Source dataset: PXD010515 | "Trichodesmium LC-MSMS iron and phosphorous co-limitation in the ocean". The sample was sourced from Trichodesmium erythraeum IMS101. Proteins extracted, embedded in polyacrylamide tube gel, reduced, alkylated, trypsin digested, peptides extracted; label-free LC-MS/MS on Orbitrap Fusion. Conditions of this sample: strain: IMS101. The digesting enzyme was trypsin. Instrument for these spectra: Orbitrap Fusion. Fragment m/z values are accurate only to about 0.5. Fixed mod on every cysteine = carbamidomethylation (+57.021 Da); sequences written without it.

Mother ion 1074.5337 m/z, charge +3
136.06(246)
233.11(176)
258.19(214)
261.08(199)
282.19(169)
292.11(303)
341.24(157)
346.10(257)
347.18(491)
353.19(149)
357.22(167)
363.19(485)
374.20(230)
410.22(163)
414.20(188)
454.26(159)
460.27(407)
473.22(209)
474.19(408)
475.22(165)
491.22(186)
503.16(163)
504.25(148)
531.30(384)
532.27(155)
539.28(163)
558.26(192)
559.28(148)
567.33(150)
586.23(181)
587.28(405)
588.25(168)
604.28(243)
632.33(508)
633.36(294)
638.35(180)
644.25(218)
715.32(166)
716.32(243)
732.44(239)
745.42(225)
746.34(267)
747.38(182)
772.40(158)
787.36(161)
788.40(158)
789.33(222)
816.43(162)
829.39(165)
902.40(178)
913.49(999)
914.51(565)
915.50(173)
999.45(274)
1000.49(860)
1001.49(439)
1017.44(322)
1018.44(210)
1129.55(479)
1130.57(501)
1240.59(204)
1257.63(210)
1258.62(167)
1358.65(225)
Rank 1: QAYQLGAGLDPYLEENTTQESPALTALAEK
Confidence in the match: 99%
Mods: none; Monoisotopic mass: 3220.5776 Da; Mass error: +0.5 ppm; Share of listed intensity explained: 68%; Protein: Caffeoyl-CoA O-methyltransferase (Tery_2976, Q110E0); Protein's organism: Trichodesmium erythraeum; Precursor neutral mass: 3220.579 Da
Annotated peaks:
136.06 Y immonium
346.10 b3-17
347.18 y3
363.19 b3
460.27 y4
473.22 b4-18
474.19 b4-17
475.22 b4-17+i
491.22 b4
531.30 y5
532.27 y5+i
586.23 b5-18
587.28 b5-17
588.25 b5-17+i
604.28 b5
632.33 y6
644.25 b6-17
715.32 b7-17
732.44 b7
745.42 y7
772.40 b8-17
787.36 y15^2
789.33 b8
816.43 y8
902.40 b9
913.49 y9
914.51 y9+i
999.45 b10-18
1000.49 y10
1001.49 y10+i
1017.44 b10
1018.44 b10+i
1129.55 y11
1240.59 y12-17
1257.63 y12
1258.62 y12+i
1358.65 y13